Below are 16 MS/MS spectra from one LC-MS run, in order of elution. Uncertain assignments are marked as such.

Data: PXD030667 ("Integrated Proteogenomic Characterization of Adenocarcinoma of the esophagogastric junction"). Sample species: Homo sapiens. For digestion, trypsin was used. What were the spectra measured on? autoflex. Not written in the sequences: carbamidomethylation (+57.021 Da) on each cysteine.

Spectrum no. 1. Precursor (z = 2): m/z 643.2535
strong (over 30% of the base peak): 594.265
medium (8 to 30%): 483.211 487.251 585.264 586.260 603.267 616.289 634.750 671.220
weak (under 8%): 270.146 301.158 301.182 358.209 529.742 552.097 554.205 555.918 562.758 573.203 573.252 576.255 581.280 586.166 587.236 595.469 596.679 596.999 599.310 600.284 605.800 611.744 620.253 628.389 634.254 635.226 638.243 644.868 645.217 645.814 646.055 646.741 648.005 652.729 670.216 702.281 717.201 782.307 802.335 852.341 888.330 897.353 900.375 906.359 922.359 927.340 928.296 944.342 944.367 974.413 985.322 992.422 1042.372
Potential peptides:
* RGSS(ph)SDEEGGPK [low, 55%]
* RGSSS(ph)DEEGGPK [very low, 35%]
* RGS(ph)SSDEEGGPK [very low, 10%]
Annotated peaks for the leading candidate:
594.265,precursor-H3PO4++
634.750,precursor-NH3++
616.289,y6+
487.251,y5+
944.367,b10-H3PO4+
634.254,precursor-H2O++
358.209,y4+
670.216,b6+
301.182,y3+
301.158,b3+
928.296,b8+
985.322,b9+
974.413,y10-H3PO4+

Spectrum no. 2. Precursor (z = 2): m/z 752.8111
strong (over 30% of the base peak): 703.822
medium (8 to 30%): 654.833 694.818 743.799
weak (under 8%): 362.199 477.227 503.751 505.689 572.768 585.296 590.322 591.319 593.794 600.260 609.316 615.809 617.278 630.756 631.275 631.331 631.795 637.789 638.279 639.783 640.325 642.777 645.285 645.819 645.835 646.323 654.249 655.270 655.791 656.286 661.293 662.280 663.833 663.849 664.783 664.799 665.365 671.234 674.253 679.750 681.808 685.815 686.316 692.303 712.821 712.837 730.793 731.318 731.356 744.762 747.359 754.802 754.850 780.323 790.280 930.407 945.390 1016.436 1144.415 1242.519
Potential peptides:
* RVHS(ph)TSS(ph)LDSQK [low, 45%]
* RVHS(ph)TS(ph)SLDSQK [very low, 35%]
* RVHS(ph)T(ph)SSLDSQK [very low, 10%]
Annotated peaks for the leading candidate:
703.822,precursor-H3PO4++
743.799,precursor-H2O++
362.199,y3+
945.390,y8+
505.689,b8-H2O++
679.750,b11++
590.322,y5+
477.227,y4+
661.293,b5+
930.407,b8-H3PO4+
630.756,b11-H3PO4++
671.234,b11-NH3++

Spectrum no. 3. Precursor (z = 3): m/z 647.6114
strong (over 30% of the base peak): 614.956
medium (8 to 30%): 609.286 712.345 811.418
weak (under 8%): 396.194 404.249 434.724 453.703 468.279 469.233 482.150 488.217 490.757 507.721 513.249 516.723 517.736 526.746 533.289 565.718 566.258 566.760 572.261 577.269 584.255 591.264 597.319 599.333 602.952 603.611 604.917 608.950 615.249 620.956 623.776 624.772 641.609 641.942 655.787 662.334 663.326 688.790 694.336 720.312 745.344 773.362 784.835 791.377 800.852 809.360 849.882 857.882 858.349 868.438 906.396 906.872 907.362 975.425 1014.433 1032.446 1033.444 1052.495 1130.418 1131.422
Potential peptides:
* VHFCS(ph)VPENEEDASLK [fairly high, 90%]
Annotated peaks:
614.956,precursor-H3PO4+++
641.942,precursor-NH3+++
662.334,y6+
566.760,y10++ M+1
591.264,b10-H3PO4++
566.258,y10++
791.377,y7+
773.362,y7-H2O+
533.289,y5+
517.736,y9++
641.609,precursor-H2O+++
655.787,b11-H3PO4++
396.194,y7++
907.362,b7+

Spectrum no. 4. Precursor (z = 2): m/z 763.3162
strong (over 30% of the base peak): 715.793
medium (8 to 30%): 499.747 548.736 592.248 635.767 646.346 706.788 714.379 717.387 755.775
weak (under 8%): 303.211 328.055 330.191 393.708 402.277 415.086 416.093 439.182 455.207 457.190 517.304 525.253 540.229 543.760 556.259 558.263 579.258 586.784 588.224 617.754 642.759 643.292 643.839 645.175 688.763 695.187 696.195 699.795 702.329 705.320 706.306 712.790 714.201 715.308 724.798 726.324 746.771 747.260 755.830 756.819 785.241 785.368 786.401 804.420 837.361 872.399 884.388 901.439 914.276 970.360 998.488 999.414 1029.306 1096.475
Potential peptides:
* TPEEVST(ph)PAEEEK [fairly high, 85%]
* TPEEVS(ph)TPAEEEK [very low, 5%]
Annotated peaks for the leading candidate:
556.259,b5+
712.790,y12++
970.360,y8+
702.329,y6+
457.190,b4+
726.324,b7-H3PO4+
785.368,y7-H3PO4+
872.399,y8-H3PO4+
643.292,b6+
439.182,b4-H2O+

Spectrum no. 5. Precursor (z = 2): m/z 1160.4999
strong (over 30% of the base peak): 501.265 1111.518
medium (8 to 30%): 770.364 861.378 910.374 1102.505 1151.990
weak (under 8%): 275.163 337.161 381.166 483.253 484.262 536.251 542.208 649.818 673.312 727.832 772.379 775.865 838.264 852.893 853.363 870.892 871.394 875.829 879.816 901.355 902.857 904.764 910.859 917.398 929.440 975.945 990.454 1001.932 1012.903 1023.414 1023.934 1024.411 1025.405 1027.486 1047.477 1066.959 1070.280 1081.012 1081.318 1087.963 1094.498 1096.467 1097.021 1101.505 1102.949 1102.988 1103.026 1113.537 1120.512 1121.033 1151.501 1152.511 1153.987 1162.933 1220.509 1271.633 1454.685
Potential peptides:
* GDREEEVERPVSS(ph)PGDPEQK [medium, 80%]
* GDREEEVERPVS(ph)SPGDPEQK [very low, 10%]
Annotated peaks for the leading candidate:
1111.518,precursor-H3PO4++
501.265,y4+
770.364,y7+
910.374,b16++
1151.990,precursor-NH3++
861.378,b16-H3PO4++
483.253,y4-H2O+
1220.509,y11+
1151.501,precursor-H2O++
1023.414,b18++
673.312,y6+

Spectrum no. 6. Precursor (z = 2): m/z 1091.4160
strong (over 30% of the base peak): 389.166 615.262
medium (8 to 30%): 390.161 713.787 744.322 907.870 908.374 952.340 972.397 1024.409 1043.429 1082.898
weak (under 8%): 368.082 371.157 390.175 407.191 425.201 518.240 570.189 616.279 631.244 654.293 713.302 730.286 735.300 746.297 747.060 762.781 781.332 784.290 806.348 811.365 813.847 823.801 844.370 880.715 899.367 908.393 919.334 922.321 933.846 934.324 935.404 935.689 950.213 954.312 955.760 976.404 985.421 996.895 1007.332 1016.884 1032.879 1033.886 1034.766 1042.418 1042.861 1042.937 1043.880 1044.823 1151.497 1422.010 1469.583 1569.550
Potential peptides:
* S(ph)AEPSDREPECTQPEPTGD [fairly high, 90%]
Annotated peaks:
615.262,y6+
389.166,y4+
908.374,y16++ M+1
907.870,y16++
1082.898,precursor-NH3++
952.340,b8+
972.397,y17++
899.367,y16-NH3++
844.370,y8+
425.201,internal PEPT
1469.583,b13-H3PO4+
1042.418,precursor-H3PO4++
368.082,b3+
735.300,b13-H3PO4++
371.157,y4-H2O+
784.290,b13++
934.324,b8-H2O+

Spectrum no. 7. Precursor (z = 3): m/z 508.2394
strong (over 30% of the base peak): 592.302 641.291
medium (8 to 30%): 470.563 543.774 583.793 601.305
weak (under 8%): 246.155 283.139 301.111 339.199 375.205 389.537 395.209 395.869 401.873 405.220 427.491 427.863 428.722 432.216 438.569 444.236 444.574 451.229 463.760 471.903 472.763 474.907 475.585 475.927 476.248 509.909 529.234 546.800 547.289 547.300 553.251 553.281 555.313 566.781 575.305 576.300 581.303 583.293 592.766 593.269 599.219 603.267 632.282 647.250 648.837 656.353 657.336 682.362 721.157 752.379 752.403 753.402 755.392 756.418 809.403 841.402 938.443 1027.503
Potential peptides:
* (ac)-AKPCGVRLS(ph)GEAR [high, 99%]
Annotated peaks:
592.302,y11-H3PO4++
641.291,y11++
543.774,y10-H3PO4++
470.563,y12+++
432.216,y4+
246.155,y2+
427.863,y11+++
656.353,y12-H3PO4++
475.585,precursor-H3PO4+++
339.199,b3+
463.760,y9-H3PO4++
632.282,y11-H2O++
375.205,y3+
592.766,y10++
599.219,y5+

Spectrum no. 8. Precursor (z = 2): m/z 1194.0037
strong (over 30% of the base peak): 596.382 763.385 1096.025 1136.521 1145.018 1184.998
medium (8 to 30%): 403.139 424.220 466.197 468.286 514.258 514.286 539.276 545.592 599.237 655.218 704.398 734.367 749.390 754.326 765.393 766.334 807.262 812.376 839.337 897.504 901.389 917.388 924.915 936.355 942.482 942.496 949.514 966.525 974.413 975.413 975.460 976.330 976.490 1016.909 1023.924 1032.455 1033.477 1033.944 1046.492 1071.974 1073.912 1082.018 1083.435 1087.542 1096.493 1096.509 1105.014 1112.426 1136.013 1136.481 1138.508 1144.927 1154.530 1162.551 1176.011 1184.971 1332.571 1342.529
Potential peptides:
* KPESPY(ph)GNLCDAPDS(ph)PRPVK [medium, 65%]
* KPES(ph)PYGNLCDAPDS(ph)PRPVK [very low, 25%]
Annotated peaks for the leading candidate:
1145.018,precursor-H3PO4++
596.382,y5+
1184.998,precursor-H2O++
763.385,y6+
1032.455,y18-H3PO4++
424.220,b4-H2O+
1046.492,y9+
975.460,y8+
839.337,b7+
936.355,b8-NH3+
766.334,y13-NH3++
1016.909,y17++
1112.426,b19-NH3++
1071.974,b19-H3PO4++
539.276,b5+

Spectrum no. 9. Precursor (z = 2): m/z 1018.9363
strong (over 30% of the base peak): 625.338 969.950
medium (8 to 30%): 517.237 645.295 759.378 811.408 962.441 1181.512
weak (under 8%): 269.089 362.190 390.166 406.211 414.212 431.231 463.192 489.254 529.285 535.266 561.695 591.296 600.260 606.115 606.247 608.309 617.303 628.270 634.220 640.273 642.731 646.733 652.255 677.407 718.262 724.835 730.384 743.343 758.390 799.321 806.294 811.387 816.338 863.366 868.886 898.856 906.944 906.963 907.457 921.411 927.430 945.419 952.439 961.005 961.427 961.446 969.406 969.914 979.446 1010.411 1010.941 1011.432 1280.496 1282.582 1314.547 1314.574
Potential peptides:
* PSGFQQIGS(ph)EDGEPPQQR [fairly high, 90%]
Annotated peaks:
625.338,y5+
969.950,precursor-H3PO4++
1181.512,y11-H3PO4+
645.295,b6+
517.237,b5+
811.408,y7+
1010.411,precursor-NH3++
628.270,b6-NH3+
1314.547,b13-H3PO4+
431.231,y3+
617.303,a6+
414.212,y3-NH3+
608.309,y5-NH3+
921.411,y17-H3PO4++
758.390,b7+
816.338,y14-NH3++
730.384,a7+

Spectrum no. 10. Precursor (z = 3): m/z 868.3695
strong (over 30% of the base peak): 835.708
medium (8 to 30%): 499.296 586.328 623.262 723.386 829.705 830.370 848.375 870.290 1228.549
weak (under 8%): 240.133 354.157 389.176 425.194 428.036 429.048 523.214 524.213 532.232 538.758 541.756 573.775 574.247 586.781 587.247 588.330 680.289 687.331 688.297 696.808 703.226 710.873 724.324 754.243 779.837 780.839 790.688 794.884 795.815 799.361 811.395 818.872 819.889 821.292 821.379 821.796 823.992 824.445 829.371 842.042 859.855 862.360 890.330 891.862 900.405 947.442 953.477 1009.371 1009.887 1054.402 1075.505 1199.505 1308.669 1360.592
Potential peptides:
* HSGGHFT(ph)AAVQAMDCETHSPQVR [low, 55%]
* HS(ph)GGHFTAAVQAMDCETHSPQVR [low, 40%]
Annotated peaks for the leading candidate:
835.708,precursor-H3PO4+++
499.296,y4+
586.328,y5+
723.386,y6+
848.375,b9-H3PO4+
623.262,b6+
587.247,b11++
573.775,b12-H3PO4++
947.442,b10-H3PO4+
523.214,b10++
829.371,y14++
953.477,y8+
389.176,b8-H3PO4++
900.405,y16++
891.862,b17-H3PO4++
696.808,b14-H3PO4++
779.837,y13++
890.330,b16++
1075.505,b11-H3PO4+
680.289,y11++
862.360,precursor-H2O+++

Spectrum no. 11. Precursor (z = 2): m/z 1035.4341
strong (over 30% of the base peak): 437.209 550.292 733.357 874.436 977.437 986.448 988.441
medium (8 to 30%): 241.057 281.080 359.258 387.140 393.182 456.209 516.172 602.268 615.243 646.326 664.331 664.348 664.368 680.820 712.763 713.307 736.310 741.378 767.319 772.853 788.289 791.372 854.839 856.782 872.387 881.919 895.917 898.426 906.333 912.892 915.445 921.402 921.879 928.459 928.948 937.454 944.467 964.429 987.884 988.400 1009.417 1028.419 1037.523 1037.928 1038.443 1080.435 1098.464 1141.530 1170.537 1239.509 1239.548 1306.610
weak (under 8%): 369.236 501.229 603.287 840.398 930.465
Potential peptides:
* LDHALNS(ph)PTS(ph)PCEEVIK [fairly high, 85%]
* LDHALNS(ph)PT(ph)SPCEEVIK [very low, 5%]
Annotated peaks for the leading candidate:
986.448,precursor-H3PO4++
874.436,y7+
733.357,b7-H3PO4+
550.292,b5+
437.209,b4+
1098.464,b10-H3PO4+
664.348,b6+
872.387,y15-H3PO4++
615.243,internal PCEEV
1239.548,y10+
646.326,b6-H2O+

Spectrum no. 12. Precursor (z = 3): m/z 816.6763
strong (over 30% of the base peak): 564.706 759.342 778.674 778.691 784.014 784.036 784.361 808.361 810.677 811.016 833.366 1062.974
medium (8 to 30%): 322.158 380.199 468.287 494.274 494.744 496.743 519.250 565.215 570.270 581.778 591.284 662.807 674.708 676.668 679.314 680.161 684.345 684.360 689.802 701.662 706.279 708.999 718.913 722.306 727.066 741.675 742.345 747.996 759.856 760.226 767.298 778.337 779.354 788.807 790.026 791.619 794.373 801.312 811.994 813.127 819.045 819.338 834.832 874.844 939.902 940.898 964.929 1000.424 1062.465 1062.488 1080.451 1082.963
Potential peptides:
* DGLHFLPHASSSAQS(ph)PCGSPGMK [fairly high, 85%]
* something else [very low, 15%]
Annotated peaks:
759.342,y21+++
811.016,precursor-NH3+++
833.366,y8+
810.677,precursor-H2O+++
564.706,y10++
808.361,b15++
784.036,precursor-H3PO4+++
570.270,b5+
581.778,b11++
519.250,y5+
834.832,y16++
939.902,y18++
874.844,y17-NH3++
494.744,b9++

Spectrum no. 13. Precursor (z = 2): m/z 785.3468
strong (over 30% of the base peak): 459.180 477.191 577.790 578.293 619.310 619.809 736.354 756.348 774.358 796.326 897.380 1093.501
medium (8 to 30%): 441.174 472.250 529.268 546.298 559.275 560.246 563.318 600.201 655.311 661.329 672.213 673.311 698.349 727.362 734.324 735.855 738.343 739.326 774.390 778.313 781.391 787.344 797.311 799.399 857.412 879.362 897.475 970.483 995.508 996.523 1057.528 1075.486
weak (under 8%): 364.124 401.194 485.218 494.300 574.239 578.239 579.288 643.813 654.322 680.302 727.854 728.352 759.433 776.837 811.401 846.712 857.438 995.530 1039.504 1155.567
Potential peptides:
* FST(ph)PPGELDGGISGR [medium, 80%]
* FS(ph)TPPGELDGGISGR [very low, 10%]
Annotated peaks for the leading candidate:
619.809,y13-H3PO4++ M+1
619.310,y13-H3PO4++
578.293,y12++ M+1
577.790,y12++
736.354,precursor-H3PO4++
1057.528,y11+
546.298,y6+
529.268,y11++
472.250,y5-NH3+
661.329,y7+
1039.504,y11-H2O+
811.401,b8-H3PO4+
776.837,precursor-NH3++

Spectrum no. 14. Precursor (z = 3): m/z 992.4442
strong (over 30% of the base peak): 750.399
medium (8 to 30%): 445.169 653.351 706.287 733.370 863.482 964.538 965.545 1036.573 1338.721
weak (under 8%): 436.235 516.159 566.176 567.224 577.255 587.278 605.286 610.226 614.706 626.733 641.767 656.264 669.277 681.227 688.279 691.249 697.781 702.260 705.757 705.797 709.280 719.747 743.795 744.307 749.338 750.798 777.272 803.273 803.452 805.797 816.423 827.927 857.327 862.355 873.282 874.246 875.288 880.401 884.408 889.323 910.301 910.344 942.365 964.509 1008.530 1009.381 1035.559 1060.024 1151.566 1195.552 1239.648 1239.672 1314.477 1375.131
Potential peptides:
* LDPYDSSEDDKEY(ph)VGFATLPNQVHR [very low, 30%]
* LDPYDS(ph)SEDDKEYVGFATLPNQVHR [very low, 20%]
* LDPYDSS(ph)EDDKEYVGFATLPNQVHR [very low, 20%]
* LDPY(ph)DSSEDDKEYVGFATLPNQVHR [very low, 15%]
Annotated peaks for the leading candidate:
750.399,y6+
863.482,y7+
733.370,y6-NH3+
965.545,y8+ M+1
964.538,y8+
1338.721,y12+
653.351,y5+
1035.559,y9+
697.781,b12++
1239.648,y11+

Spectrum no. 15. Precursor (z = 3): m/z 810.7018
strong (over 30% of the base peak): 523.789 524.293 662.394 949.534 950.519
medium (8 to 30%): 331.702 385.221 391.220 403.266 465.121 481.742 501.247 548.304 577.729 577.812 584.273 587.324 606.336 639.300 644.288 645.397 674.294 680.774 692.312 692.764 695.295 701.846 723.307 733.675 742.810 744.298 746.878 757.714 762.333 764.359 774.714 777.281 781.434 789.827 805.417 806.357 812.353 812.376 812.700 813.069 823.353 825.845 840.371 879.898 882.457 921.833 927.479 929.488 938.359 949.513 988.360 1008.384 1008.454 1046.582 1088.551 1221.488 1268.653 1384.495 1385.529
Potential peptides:
* AMGAGHFS(ph)VPADYPPAPPAFPPR [fairly high, 90%]
Annotated peaks:
523.789,y10++
949.534,y9+
781.434,y7+
938.359,b9+
391.220,y7++
1046.582,y10+
789.827,b15++
1008.454,b11-H3PO4+
746.878,y14++
692.312,b14-H3PO4++
587.324,y5+
840.371,b9-H3PO4+
692.764,b13++
1221.488,b12+

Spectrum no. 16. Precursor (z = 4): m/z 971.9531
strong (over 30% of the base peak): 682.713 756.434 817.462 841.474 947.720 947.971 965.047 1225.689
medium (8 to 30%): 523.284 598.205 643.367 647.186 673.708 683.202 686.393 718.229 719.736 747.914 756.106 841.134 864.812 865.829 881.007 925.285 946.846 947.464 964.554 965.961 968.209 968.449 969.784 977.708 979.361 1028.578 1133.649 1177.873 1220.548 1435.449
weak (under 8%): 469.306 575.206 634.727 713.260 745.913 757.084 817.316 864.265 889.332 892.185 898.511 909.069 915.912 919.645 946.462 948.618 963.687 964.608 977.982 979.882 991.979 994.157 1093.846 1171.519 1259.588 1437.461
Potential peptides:
* LLEDS(ph)DS(ph)EDEAAPSPLQPALRPNPTAILDEAPKPK [low, 60%]
* something else [low, 40%]
Annotated peaks:
817.462,y23+++
947.971,precursor-H3PO4++++ M+2
947.720,precursor-H3PO4++++ M+1
1225.689,y23++
947.464,precursor-H3PO4++++
1435.449,b12+
864.812,y25+++
1133.649,y21++
964.554,y18++
841.134,y24+++
523.284,internal PSPLQ
1028.578,y19++
756.106,y21+++
643.367,y18+++
745.913,y14++
469.306,y4+